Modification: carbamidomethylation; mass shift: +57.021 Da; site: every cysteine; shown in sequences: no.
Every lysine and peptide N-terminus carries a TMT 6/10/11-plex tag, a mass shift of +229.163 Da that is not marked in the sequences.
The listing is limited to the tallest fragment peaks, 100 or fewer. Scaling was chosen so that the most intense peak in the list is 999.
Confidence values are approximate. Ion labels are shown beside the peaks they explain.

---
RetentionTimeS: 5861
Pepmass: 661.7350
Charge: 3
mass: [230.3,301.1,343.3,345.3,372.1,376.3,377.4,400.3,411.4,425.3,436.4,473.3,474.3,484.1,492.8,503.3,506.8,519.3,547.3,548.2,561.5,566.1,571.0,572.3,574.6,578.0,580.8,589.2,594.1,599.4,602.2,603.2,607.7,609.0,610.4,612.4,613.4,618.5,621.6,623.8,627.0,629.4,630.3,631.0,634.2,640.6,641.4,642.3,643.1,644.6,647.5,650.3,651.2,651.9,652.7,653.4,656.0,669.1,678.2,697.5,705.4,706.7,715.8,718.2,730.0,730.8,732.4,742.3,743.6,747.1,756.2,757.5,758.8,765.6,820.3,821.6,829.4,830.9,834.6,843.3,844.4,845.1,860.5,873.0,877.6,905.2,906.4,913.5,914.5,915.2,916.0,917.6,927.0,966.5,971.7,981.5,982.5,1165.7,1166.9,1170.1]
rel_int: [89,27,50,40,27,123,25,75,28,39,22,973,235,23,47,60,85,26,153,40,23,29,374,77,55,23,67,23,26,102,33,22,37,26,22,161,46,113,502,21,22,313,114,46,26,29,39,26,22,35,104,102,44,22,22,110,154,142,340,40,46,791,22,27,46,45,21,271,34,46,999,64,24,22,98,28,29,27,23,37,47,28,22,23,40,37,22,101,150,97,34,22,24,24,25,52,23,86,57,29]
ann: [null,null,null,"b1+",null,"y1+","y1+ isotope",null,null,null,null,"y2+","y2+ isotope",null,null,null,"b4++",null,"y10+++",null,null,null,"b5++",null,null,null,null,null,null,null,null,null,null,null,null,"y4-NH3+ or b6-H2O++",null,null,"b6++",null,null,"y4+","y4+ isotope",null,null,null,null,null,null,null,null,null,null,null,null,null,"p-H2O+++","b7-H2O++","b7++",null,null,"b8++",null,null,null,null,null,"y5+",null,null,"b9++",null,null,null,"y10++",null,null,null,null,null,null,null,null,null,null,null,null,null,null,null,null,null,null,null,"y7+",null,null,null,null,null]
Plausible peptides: {"DKFYQTLGVPK": 0.99}
Mods: only the fixed ones
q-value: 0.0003
Protein match: DnaJ subfamily A member 2 (PAPYR_431, A0ABQ8UVP4)
Residues: 13-23
Taxon: Paratrimastix pyriformis
Precursor neutral mass: 1982.183 Da
Order taken from the database: K2-Y4

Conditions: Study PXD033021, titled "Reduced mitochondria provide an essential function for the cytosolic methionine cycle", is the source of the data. Biological source: Paratrimastix pyriformis. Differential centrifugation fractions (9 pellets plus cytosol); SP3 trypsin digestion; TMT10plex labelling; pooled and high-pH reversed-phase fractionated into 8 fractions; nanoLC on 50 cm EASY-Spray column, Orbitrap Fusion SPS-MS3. Experimental condition: material: cells; tmt channels: differential centrifugation subcellular fractions (LOPIT). Digestion of the proteins employed trypsin. Acquired on Orbitrap Fusion with CID. Fragment tolerance: 0.5 m/z.